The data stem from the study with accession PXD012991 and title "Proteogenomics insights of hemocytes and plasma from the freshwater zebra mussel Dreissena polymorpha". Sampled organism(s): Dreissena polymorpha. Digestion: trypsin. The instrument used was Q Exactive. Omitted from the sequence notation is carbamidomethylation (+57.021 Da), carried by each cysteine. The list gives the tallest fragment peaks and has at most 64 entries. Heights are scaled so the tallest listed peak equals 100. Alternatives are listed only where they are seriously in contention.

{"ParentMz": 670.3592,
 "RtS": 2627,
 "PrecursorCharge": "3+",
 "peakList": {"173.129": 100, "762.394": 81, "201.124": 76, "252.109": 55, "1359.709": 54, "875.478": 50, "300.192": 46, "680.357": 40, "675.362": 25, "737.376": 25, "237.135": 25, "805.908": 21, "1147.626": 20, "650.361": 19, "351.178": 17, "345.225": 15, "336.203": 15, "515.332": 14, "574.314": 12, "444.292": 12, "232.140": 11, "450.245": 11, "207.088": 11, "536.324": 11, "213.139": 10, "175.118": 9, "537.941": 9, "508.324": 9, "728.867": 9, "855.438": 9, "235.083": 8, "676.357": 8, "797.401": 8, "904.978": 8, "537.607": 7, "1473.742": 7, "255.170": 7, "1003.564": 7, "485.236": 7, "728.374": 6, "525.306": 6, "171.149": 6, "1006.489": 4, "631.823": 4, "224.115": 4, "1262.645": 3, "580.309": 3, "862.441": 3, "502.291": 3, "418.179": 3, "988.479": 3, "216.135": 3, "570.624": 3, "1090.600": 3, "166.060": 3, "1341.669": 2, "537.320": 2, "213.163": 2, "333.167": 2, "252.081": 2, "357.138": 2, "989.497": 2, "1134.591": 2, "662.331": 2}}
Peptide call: SIVVHNPDGSKLSCAVIGR - 0.99
PTMs: only the fixed ones; Chemical formula: C85H145N27O27S; Monoisotopic mass: 2008.0524 Da; Matched intensity: 90%; Neutral mass: 2008.056 Da; Order taken from the database: S1-I2
Identified fragments:
175.118 → y1+
232.140 → y2+
345.225 → y3+
444.292 → y4+
515.332 → y5+
675.362 → y6+
762.394 → y7+
875.478 → y8+
1003.564 → y9+
502.291 → y9++
1090.600 → y10+
1147.626 → y11+
574.314 → y11++
1262.645 → y12+
631.823 → y12++
1359.709 → y13+
680.357 → y13++
1473.742 → y14+
737.376 → y14++
805.908 → y15++
855.438 → y16++
904.978 → y17++
201.124 → b2+
300.192 → b3+
536.324 → b5+
650.361 → b6+
862.441 → b8+
1006.489 → b10+
1134.591 → b11+
728.374 → y14-H2O++
728.867 → y14-NH3++
797.401 → y15-NH3++
988.479 → b10-H2O+
173.129 → a2+
508.324 → a5+
216.135 → int. SK
224.115 → int. HN-CO
237.135 → int. VH
252.109 → int. HN
336.203 → int. VVH
351.178 → int. VHN
357.138 → int. PDGS
418.179 → int. SCAV
450.245 → int. VVHN
485.236 → int. PDGSK